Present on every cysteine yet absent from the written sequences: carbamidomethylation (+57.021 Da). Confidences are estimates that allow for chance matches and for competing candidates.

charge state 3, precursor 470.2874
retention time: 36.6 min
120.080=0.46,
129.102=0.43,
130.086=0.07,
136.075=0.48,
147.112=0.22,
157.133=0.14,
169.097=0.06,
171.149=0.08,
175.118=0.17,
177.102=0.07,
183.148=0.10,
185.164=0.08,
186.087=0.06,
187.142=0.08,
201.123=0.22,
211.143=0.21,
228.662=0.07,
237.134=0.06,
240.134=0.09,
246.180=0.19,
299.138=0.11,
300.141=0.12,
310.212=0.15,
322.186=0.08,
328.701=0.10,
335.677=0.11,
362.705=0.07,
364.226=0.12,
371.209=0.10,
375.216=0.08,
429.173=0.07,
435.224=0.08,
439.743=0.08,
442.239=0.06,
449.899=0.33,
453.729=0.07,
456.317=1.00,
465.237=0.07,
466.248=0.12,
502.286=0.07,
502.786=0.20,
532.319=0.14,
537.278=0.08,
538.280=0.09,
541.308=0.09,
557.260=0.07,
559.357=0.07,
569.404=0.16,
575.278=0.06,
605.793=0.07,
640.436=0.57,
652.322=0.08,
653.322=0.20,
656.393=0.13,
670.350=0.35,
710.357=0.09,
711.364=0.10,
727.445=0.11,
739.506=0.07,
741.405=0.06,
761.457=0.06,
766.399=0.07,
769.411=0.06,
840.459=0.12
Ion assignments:
y1+ 147.112
y2+ 246.180
y4+ 456.317
y4++ 228.662
y5+ 569.404
y6+ 640.436
y7+ 739.506
b5+ 541.308
b6+ 670.350
b6++ 335.677
b7+ 769.411
b8+ 840.459
y1-H2O+ 129.102
y1-NH3+ 130.086
b6-NH3+ 653.322
internal PLV 310.212
internal NANE 429.173
Possible identities:
1) LKNANEVAIPLVK | 0.99
Modified residues: none
Precursor error: -3.2 ppm
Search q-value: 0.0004
Protein match: Conserved Edge Expressed protein (cee-1, Q19824)
Position in protein: 35-47
Species: Caenorhabditis elegans
Precursor neutral mass: 1407.840 Da

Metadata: The sample was obtained from Caenorhabditis elegans. Experimental condition: material: embryos; treatment: heat stress (26 °C); extract: GFP-Trap immunoprecipitation. Cleavage enzyme: trypsin. The measurements used Orbitrap Exploris 480 as the mass spectrometer and HCD for fragmentation.